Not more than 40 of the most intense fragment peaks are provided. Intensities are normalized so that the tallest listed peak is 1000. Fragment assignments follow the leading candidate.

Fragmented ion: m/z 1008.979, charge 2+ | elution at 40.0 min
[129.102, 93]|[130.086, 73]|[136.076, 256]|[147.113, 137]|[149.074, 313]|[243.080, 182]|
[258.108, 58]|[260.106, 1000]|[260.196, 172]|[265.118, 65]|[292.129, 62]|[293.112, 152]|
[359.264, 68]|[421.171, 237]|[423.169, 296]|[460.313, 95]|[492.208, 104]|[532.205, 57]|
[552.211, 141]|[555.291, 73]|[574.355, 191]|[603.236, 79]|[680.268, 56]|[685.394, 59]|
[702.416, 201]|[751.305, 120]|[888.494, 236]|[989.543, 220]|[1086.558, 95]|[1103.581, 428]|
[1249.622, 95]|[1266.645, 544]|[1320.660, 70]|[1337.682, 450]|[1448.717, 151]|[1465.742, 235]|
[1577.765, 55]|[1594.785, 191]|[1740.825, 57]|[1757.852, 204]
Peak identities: 147.11 -> y1 +K | 260.20 -> y2 +L | 359.26 -> y3 +V | 460.31 -> y4 +T | 574.36 -> y5 +N | 702.42 -> y6 +Q | 888.49 -> y7 +W | 989.54 -> y8 +T | 1103.58 -> y9 +N | 1266.65 -> y10 +Y | 1337.68 -> y11 +A | 1465.74 -> y12 +Q | 1594.79 -> y13 +E | 1757.85 -> y14 +Y | 260.11 -> b2 +MQ | 423.17 -> b3 +Y | 552.21 -> b4 +E | 680.27 -> b5 +Q | 751.31 -> b6 +A | 129.10 -> y1-H2O | 130.09 -> y1-NH3 | 685.39 -> y6-NH3 | 1086.56 -> y9-NH3 | 1249.62 -> y10-NH3 | 1320.66 -> y11-NH3 | 1448.72 -> y12-NH3 | 1577.77 -> y13-NH3 | 1740.83 -> y14-NH3 | 243.08 -> b2-NH3 | 258.11 -> EQ internal | 265.12 -> YE-CO internal | 292.13 -> QY internal | 293.11 -> YE internal | 421.17 -> QYE internal | 492.21 -> YEQA internal | 136.08 -> immonium Y
Best match: MQYEQAYNTWQNTVLK
Estimated probability: 99%
Alternative assignments: -
Elemental formula: C90H133N23O28S | Calculated monoisotopic mass: 2015.9411 Da | Backbone bonds with an ion: 14 of 15 | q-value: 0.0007

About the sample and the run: Protein cleavage by trypsin. How were the spectra acquired? On Q Exactive HF, using HCD.